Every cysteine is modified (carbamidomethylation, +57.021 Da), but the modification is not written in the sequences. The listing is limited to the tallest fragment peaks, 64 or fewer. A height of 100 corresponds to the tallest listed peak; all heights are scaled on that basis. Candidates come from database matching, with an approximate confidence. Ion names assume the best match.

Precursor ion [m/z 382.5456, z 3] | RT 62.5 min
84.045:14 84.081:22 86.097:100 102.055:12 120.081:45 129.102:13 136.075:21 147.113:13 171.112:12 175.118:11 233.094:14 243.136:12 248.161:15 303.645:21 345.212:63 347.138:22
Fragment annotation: 147.113 -> y1+ +K | 248.161 -> y2+ +T | 345.212 -> y3+ +P | 233.094 -> b2+ +TM | 347.138 -> b3+ +N | 129.102 -> y1-H2O+ | 84.045 -> E-H2O immonium | 84.081 -> K-NH3 immonium | 86.097 -> L/I immonium | 102.055 -> E immonium
Peptide candidates:
#1 TMNLLEVPTK (0.99)
Intensity explained: 70%; Bond coverage: 5 of 9; Species: Streptococcus mutans; Neutral mass: 1144.615 Da; Residues the ladder does not order: T1-M2, L4-V7

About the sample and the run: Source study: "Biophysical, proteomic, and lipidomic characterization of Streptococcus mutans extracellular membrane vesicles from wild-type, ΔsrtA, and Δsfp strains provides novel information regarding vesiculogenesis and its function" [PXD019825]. Species sampled: Streptococcus mutans serotype C. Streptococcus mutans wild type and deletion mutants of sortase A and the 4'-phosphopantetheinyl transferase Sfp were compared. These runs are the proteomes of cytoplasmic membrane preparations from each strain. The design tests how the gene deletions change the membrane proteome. Conditions of this sample: material: cytoplasmic membrane; medium: Terleckyj defined medium; genotype: srtA deletion. Digestion: trypsin. The spectra were recorded on Q Exactive HF.